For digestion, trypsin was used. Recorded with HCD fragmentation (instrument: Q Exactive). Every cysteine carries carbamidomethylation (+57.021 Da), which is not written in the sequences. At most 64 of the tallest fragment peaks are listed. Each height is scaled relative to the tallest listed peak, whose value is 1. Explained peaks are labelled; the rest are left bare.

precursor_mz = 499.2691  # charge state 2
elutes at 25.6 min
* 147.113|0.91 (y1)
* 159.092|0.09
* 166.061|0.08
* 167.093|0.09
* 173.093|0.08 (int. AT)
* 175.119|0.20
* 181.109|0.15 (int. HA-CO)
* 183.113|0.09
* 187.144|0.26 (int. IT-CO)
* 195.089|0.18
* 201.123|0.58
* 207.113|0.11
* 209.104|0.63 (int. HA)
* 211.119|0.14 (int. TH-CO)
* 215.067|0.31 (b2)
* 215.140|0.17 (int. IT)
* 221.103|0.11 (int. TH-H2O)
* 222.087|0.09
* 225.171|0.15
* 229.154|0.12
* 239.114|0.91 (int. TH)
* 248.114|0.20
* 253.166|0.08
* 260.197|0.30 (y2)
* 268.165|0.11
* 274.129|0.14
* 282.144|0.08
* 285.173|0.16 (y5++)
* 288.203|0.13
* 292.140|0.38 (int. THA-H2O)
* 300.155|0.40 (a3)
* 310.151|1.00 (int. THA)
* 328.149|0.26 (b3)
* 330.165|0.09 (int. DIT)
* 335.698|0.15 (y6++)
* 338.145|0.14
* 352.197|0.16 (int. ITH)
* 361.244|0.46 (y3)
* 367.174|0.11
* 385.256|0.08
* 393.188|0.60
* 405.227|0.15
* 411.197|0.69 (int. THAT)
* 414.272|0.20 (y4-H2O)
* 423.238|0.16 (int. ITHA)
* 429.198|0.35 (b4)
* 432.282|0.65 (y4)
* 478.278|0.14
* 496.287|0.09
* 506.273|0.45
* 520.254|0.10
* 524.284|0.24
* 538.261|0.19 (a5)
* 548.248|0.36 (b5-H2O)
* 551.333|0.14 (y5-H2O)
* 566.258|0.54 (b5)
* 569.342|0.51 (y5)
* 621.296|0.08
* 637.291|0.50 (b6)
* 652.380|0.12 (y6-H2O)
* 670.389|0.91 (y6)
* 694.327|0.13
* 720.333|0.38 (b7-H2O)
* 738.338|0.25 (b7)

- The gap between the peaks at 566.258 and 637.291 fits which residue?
  The separation is 71.033, consistent with alanine (A) at residue mass 71.037.

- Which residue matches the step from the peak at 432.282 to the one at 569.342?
  Gap of 137.060 observed, consistent with residue mass 137.059 for histidine (H).

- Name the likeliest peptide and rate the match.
  [+42.0106]-GDITHATIK
Confidence: confident

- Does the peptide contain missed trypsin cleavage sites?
  The peptide contains none.

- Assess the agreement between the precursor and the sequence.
  Against the calculated m/z of 499.2693, the error is -0.4 ppm.

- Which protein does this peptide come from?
  Spermidine synthase (MMYC01_209335, A0A175VSA2), residues 2 to 10.